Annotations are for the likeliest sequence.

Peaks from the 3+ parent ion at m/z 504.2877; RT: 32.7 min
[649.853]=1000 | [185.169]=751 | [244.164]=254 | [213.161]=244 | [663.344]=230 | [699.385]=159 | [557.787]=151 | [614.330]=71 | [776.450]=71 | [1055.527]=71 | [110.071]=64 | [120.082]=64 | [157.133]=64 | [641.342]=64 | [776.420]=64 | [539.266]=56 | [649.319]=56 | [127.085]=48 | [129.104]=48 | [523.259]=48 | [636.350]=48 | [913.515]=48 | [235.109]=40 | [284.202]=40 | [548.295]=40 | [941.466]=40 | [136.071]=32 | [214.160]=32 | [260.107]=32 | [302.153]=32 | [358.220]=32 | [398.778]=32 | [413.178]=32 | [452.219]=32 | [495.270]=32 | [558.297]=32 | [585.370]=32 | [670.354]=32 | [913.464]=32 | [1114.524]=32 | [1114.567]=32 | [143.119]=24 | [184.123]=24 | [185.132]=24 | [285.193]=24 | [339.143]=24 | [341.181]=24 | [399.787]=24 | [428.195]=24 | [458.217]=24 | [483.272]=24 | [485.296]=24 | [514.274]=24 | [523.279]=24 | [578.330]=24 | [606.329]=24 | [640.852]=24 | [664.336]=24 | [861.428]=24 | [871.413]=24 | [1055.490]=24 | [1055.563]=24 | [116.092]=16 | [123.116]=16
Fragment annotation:
244.16 → y2
663.34 → y6
776.42 → y7
514.27 → y9^2
1114.57 → y10
557.79 → y10^2
614.33 → y11^2
649.85 → y12^2
699.39 → y13^2
213.16 → b2
284.20 → b3
129.10 → y1-H2O
341.18 → y3-NH3
640.85 → y12-H2O^2
641.34 → y12-NH3^2
235.11 → internal SF
339.14 → internal SNH
110.07 → H immonium
120.08 → F immonium
Proposed sequence: LVAISNHISFANPK (prob. 99%)
Modifications: none; Calculated monoisotopic mass: 1509.8304 Da; Intensity explained: 54%; Cleavages seen: 8 of 13; Neutral mass: 1509.841 Da

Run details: organism=Cannabis sativa. Sample conditions: material: hypocotyl; treatment: cadmium + silicon. Digested with trypsin. Mass spectrometer TripleTOF 6600, fragmentation CID.